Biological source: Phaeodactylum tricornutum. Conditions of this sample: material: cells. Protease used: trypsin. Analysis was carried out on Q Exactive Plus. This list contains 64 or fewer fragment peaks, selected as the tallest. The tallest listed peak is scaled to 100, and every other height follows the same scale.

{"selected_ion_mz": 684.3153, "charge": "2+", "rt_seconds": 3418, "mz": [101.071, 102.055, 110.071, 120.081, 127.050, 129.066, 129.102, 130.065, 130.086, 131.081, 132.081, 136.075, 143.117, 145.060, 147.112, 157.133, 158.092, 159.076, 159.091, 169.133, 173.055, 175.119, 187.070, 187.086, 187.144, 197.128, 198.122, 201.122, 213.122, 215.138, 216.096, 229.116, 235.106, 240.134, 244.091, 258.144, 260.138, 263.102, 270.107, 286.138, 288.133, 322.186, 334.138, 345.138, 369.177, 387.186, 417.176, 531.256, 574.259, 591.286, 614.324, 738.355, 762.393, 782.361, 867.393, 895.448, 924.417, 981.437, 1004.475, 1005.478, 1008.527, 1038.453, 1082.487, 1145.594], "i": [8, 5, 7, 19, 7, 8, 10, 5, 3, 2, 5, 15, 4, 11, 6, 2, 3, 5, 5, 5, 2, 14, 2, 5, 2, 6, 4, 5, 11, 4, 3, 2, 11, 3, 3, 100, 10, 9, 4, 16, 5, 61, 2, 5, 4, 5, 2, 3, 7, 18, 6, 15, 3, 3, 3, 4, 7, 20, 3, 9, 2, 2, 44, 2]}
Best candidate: [Carbamidomethyl]-DITGGEFPGDFR (0.50) or D[Carbamidomethyl]ITGGEFPGDFR (0.35)
Ion assignments (top candidate):
mz,ion
258.144,a2
322.186,y2
1082.487,y10
981.437,y9
120.081,imm F
591.286,y5
286.138,b2
738.355,y6
175.119,y1
145.060,a1
235.106,DF-CO internal
263.102,DF internal
924.417,y8
574.259,y5-NH3
197.128,IT-H2O internal
159.076,TG internal
387.186,b3
345.138,TGGE internal
102.055,imm E
215.138,IT internal
369.177,b3-H2O
270.107,PGD internal
867.393,y7
244.091,GGE internal
158.092,y1-NH3
216.096,TGG internal
131.081,TG-CO internal
187.144,IT-CO internal
187.070,GE internal
417.176,FPGD internal
334.138,GEF internal
173.055,b1